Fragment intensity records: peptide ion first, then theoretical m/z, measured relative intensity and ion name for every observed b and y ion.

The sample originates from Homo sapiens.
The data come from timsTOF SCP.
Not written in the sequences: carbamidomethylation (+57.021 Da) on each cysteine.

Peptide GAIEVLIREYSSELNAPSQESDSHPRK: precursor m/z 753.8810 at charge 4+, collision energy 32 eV
(242.150,32) b3
(303.214,40) y2
(371.193,100) b4
(400.267,35) y3
(426.769,13) b8++
(470.261,34) b5
(542.263,39) y9++
(583.345,38) b6
(634.305,37) y11++
(669.823,58) y12++
(696.429,20) b7
(724.375,64) b13++
(726.845,37) y13++
(780.917,46) b14++
(783.387,32) y14++
(826.417,15) y7
(847.908,38) y15++
(852.530,35) b8
(873.457,43) b16++
(891.424,44) y16++
(934.940,49) y17++
(981.573,33) b9
(1144.636,4) b10
(1170.550,31) y10
(1231.668,4) b11
(1267.603,32) y11
(1338.640,16) y12

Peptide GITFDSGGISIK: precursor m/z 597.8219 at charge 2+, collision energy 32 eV
(260.197,44) y2
(272.160,43) b3
(347.229,53) y3
(419.229,37) b4
(460.313,22) y4
(517.334,58) y5
(574.356,100) y6
(621.288,45) b6
(661.388,65) y7
(678.309,37) b7
(735.331,51) b8
(776.415,93) y8
(923.483,50) y9
(1024.531,33) y10
(1048.531,18) b11

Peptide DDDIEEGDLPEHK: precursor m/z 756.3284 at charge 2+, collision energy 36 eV
(231.061,33) b2
(284.172,56) y2
(346.088,100) b3
(413.214,50) y3
(459.172,94) b4
(510.267,92) y4
(588.215,48) b5
(623.351,56) y5
(717.257,33) b6
(795.400,32) y7
(889.306,43) b8
(924.442,50) y8
(1002.390,43) b9
(1053.485,35) y9
(1281.596,5) y11

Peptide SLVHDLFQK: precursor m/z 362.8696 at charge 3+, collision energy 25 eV
(275.171,51) y2
(394.208,100) y6++
(422.240,87) y3
(437.251,35) b4
(443.743,86) y7++
(552.278,73) b5
(650.351,54) y5
(787.410,43) y6
(886.478,42) y7